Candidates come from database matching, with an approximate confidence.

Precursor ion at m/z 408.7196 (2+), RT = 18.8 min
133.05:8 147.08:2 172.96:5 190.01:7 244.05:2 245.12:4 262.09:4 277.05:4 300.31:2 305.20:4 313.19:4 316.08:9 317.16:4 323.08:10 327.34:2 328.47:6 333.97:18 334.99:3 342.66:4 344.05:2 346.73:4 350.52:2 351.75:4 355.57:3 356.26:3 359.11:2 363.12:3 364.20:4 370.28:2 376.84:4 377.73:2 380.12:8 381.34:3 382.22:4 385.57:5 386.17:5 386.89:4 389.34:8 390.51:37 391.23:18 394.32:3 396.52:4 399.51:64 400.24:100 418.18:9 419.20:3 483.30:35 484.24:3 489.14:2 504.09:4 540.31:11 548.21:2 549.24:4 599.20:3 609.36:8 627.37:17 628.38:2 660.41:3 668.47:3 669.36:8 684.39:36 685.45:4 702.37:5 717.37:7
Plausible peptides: {"VGRGIGSGN": 0.99}
Modified residues: none; Molecular formula: C32H57N13O12; Monoisotopic mass: 815.4250 Da; Intensity explained: 43%; Bond coverage: 8 of 8; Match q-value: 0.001; Neutral mass: 815.425 Da
Ions assigned: 133.05 (y1); 190.01 (y2); 277.05 (y3); 660.41 (y7); 717.37 (y8); 313.19 (b3); 370.28 (b4); 483.30 (b5); 540.31 (b6); 627.37 (b7); 684.39 (b8); 316.08 (y4-H2O); 609.36 (b7-H2O); 333.97 (y4 or b8-H2O^2); 399.51 (parent-H2O^2); 484.24 (b5 M+1); 628.38 (b7 M+1); 685.45 (b8 M+1)

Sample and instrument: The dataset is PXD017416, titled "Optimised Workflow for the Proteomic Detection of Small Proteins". Recorded for this sample: organism: Bacillus subtilis; strain: 168 trp+; material: cells; extract: Arg-C digest; method: LTQ Orbitrap Elite, CID. Fragmented by CID. Low-resolution MS/MS; allow 0.5 m/z on fragment masses.